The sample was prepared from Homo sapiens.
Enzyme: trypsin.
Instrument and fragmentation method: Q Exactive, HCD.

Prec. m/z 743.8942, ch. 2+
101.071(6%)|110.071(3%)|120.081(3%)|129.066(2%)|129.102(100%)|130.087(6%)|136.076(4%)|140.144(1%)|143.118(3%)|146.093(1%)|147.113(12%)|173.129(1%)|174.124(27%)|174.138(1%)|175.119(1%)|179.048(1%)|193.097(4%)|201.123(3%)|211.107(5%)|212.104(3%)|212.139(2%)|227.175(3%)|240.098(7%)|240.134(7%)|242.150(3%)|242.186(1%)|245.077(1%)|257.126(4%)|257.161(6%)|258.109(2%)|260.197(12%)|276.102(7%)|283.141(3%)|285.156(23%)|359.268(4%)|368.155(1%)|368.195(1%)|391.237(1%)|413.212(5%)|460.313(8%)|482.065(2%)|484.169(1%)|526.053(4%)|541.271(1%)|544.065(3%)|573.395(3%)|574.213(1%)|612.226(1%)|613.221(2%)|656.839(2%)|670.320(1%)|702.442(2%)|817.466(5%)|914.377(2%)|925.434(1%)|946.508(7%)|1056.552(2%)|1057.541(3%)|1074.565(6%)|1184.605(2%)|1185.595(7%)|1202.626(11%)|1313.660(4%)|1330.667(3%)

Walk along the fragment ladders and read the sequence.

The precursor m/z of 743.8942 at charge 2+ translates to a neutral mass of 1485.774 Da.

Start at 19.018 (water plus a proton) and follow the y series from the C-terminus:
y1 147.113: +128.095 = K
y2 260.197: +113.084 = L/I
y3 359.268: +99.071 = V
y4 460.313: +101.045 = T
y5 573.395: +113.082 = L/I
y6 702.442: +129.047 = E
y7 817.466: +115.024 = D
y8 946.508: +129.042 = E
y9 1074.565: +128.057 = Q
y10 1202.626: +128.061 = Q
y11 1330.667: +128.041 = Q
The gap from the last y ion to the whole peptide (MH+) is 156.11, which corresponds to V with the terminal +57.02

b series, N-terminal residue first, counted from a proton (1.007):
b2 285.156: +284.149 = perhaps Q + R (order unknown)
b3 413.212: +128.056 = Q
b4 541.271: +128.059 = Q
b5 670.320: +129.049 = E
b7 914.377: +244.057 = perhaps D + E (order unknown)

Matched peptide: [Carbamidomethyl]-VQQQEDEITVLK. Calculated mass: 1485.767 Da. These steps cannot tell L from I.

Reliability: good, 85%
Fragment annotation:
  101.071 imm Q
  129.102 a1
  130.087 y1-17
  147.113 y1
  173.129 internal TV-28
  201.123 internal TV
  240.098 internal QE-18
  242.186 y2-18
  245.077 internal ED
  257.126 internal QQ
  257.161 a2
  258.109 internal QE
  260.197 y2
  285.156 b2
  359.268 y3
  413.212 b3
  460.313 y4
  541.271 b4
  573.395 y5
  656.839 y11-18^2
  670.320 b5
  702.442 y6
  817.466 y7
  914.377 b7
  946.508 y8
  1056.552 y9-18
  1057.541 y9-17
  1074.565 y9
  1184.605 y10-18
  1185.595 y10-17
  1202.626 y10
  1313.660 y11-17
  1330.667 y11